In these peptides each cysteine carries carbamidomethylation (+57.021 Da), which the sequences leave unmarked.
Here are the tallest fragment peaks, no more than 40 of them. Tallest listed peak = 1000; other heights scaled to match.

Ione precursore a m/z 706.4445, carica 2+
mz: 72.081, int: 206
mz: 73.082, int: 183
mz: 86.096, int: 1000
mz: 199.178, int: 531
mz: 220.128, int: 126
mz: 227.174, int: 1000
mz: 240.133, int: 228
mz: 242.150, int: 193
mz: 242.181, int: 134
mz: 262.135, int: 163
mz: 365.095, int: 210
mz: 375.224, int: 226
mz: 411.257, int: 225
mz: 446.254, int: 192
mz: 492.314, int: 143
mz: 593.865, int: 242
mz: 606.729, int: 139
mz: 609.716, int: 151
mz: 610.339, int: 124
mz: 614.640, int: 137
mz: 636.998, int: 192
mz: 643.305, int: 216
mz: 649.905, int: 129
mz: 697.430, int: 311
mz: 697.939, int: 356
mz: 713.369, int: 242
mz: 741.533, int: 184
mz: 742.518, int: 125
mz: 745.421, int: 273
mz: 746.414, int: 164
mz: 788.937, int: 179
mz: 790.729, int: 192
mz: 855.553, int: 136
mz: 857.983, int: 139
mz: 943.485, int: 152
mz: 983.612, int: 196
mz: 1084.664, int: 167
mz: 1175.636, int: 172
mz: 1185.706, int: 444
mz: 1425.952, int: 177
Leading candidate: LLTTQNLIALALK
Estimated confidence: 0.99
Lower-ranked matches: nothing close
Monoisotopic mass: 1410.8810 Da
Share of listed intensity explained: 50%
Bonds covered: 6 of 12
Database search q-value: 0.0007
Precursor neutral mass: 1410.874 Da
Order not shown by the fragments: L7-K13
Peak identities: 741.533 [y(7)], 855.553 [y(8)], 983.612 [y(9)], 492.314 [y(9)(2+)], 1084.664 [y(10)], 1185.706 [y(11)], 649.905 [y(12)(2+)], 227.174 [b(2)], 411.257 [b(4)-H2O], 199.178 [a(2)], 697.430 [precursor-H2O(2+)], 697.939 [precursor-NH3(2+)], 86.096 [imm L/I]

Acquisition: The sample material stems from Morus alba. The sample: material: suspension culture cells; extract: total protein, phenol extraction, tryptic digest. Enzymatic digestion was performed using trypsin. The mass spectrometer used was 6550 iFunnel Q-TOF LC/MS, with CID as the fragmentation method.